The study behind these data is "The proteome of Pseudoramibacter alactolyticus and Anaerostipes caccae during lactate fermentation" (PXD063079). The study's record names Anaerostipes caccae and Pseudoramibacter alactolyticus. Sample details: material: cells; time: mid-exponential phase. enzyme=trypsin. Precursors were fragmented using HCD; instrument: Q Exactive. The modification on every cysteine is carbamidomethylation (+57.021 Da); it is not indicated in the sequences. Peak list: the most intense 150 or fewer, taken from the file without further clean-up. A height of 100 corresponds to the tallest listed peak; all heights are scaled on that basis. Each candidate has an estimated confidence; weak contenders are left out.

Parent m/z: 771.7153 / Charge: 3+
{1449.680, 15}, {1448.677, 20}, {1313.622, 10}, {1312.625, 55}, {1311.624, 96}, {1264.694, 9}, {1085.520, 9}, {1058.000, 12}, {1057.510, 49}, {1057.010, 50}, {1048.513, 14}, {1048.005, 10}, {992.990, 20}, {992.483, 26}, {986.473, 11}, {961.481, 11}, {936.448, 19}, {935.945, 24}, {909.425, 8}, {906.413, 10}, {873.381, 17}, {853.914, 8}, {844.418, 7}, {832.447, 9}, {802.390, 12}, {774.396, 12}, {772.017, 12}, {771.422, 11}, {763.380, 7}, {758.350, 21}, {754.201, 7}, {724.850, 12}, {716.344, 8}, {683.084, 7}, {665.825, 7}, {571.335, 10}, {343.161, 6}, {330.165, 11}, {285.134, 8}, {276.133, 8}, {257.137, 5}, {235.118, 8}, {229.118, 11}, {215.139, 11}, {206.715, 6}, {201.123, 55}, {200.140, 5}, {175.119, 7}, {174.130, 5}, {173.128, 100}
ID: TVELFQFHPEVLDYYQER
Match confidence: high
Modifications: none | Formula: C108H153N25O32 | Calculated monoisotopic mass: 2312.1113 Da | Backbone bonds with an ion: 10 of 17 | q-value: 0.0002 | Protein: ATP-dependent DNA helicase (ANACAC_03698, B0MJ86) | Position in protein: 194-211 | Protein's organism: Anaerostipes caccae | Observed mass: 2312.124 Da | Order not shown by the fragments: T1-V2, F5-F7, P9-E10, Y14-E17
Peak identities: [(173.128, "a(2)"), (174.130, "a(2) M+1"), (175.119, "y(1)"), (201.123, "b(2)"), (229.118, "internal-VE"), (235.118, "internal-HP"), (276.133, "internal-FQ"), (285.134, "internal-FH"), (330.165, "b(3)"), (716.344, "y(11)-NH3++"), (724.850, "y(11)++"), (758.350, "y(5)"), (873.381, "y(6)"), (935.945, "y(14)++"), (936.448, "y(14)++ M+1"), (986.473, "y(7)"), (992.483, "y(15)++"), (992.990, "y(15)++ M+1"), (1048.005, "y(16)-H2O++"), (1048.513, "y(16)-H2O++ M+1"), (1057.010, "y(16)++"), (1057.510, "y(16)++ M+1"), (1085.520, "y(8)"), (1311.624, "y(10)"), (1312.625, "y(10) M+1"), (1313.622, "y(10) M+2"), (1448.677, "y(11)"), (1449.680, "y(11) M+1")]